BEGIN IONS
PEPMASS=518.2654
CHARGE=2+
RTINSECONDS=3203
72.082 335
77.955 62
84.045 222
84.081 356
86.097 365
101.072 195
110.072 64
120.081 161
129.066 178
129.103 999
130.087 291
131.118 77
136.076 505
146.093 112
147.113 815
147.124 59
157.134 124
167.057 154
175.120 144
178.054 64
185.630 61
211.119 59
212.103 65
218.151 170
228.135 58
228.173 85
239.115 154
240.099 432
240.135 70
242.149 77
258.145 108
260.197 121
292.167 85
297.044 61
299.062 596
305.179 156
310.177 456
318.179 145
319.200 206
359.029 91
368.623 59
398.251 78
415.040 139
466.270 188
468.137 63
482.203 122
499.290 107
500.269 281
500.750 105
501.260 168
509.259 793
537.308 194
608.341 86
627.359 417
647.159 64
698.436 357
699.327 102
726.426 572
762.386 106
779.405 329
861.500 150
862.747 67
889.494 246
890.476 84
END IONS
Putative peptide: QQGNAAFTAK (0.99)
Modified residues: none
Chemical formula: C44H70N14O15
Share of listed intensity explained: 44%
Cleavages seen: 7 of 9
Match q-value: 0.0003
Taxon: Saccharomyces cerevisiae
Precursor neutral mass: 1034.516 Da
Stretches of unproven order: G3-N4
Explained peaks:
84.045  immonium Q-NH3
84.081  immonium K-NH3
101.072  a1
120.081  immonium F
129.103  y1-H2O
130.087  y1-NH3
147.113  y1
218.151  y2
239.115  b2-H2O
240.099  b2-NH3
319.200  y3
466.270  y4
482.203  b5-NH3
509.259  p-H2O++
537.308  y5
608.341  y6
699.327  b7-H2O
762.386  y8-NH3
779.405  y8

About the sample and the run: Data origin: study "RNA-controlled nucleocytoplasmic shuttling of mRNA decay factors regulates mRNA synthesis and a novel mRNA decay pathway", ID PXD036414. Species: Saccharomyces cerevisiae. Recorded for this sample: treatment: anti-FLAG pull-down (bait Xrn1-FLAG); extract: SDS-PAGE in-gel tryptic digest. enzyme=trypsin. Acquisition: HCD on Q Exactive.